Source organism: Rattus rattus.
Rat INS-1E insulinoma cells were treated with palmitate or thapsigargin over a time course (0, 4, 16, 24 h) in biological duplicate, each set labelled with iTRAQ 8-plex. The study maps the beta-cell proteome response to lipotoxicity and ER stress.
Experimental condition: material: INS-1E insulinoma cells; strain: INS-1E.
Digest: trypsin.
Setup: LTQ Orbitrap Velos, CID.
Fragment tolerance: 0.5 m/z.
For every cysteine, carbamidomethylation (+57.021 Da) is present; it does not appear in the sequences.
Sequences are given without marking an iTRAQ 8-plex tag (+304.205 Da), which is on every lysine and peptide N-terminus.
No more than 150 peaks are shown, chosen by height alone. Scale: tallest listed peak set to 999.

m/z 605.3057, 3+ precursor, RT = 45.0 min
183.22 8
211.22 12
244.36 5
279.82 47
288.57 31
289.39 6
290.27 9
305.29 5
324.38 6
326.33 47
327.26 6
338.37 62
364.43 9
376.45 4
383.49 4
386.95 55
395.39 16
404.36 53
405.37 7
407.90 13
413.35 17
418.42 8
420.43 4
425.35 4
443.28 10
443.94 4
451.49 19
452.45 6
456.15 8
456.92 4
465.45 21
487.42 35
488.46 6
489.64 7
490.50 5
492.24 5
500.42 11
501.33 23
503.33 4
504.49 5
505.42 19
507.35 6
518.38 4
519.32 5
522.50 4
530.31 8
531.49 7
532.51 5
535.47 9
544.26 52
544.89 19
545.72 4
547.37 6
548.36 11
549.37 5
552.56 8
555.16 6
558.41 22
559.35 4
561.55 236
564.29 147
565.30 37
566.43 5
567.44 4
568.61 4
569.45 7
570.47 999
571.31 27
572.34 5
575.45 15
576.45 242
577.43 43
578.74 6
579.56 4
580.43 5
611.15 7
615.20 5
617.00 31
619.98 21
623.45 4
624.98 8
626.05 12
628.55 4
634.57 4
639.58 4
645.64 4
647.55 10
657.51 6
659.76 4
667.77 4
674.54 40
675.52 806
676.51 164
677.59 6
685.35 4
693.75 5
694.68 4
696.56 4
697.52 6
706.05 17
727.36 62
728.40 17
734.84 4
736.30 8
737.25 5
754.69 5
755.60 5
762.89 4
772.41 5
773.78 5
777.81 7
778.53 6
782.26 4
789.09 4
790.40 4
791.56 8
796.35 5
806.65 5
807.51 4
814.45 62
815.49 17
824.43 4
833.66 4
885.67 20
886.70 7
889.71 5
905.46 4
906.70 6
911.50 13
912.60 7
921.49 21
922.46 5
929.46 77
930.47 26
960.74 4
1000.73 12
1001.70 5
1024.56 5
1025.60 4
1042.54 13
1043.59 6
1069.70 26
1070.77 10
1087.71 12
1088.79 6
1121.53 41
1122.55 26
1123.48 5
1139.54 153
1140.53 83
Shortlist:
  VTAVPLDSYCNDR	99%
PTMs: only the fixed ones | Elemental formula: C70[13C]7H124N21[15N]O26S | Bond coverage: 6 of 12 | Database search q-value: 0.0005 | Observed mass: 1812.895 Da | Order not fixed by the main ion series: V1-A3, P5-L6, C10-R13
Fragment ions: 465.45 -> y7²⁺ | 487.42 -> b2-H2O | 488.46 -> b2-H2O iso1 | 558.41 -> b3-H2O | 559.35 -> b3-H2O iso1 | 561.55 -> y9-H2O²⁺ | 564.29 -> y4 | 565.30 -> y4 iso1 | 570.47 -> y9²⁺ | 576.45 -> b3 | 577.43 -> b3 iso1 | 617.00 -> b9-H2O²⁺ | 619.98 -> y10²⁺ | 675.52 -> b4 | 676.51 -> b4 iso1 | 727.36 -> y5 | 728.40 -> y5 iso1 | 814.45 -> y6 | 815.49 -> y6 iso1 | 885.67 -> b6 | 886.70 -> b6 iso1 | 929.46 -> y7 | 930.47 -> y7 iso1 | 1069.70 -> b8-H2O | 1070.77 -> b8-H2O iso1 | 1121.53 -> y9-H2O | 1139.54 -> y9 | 1140.53 -> y9 iso1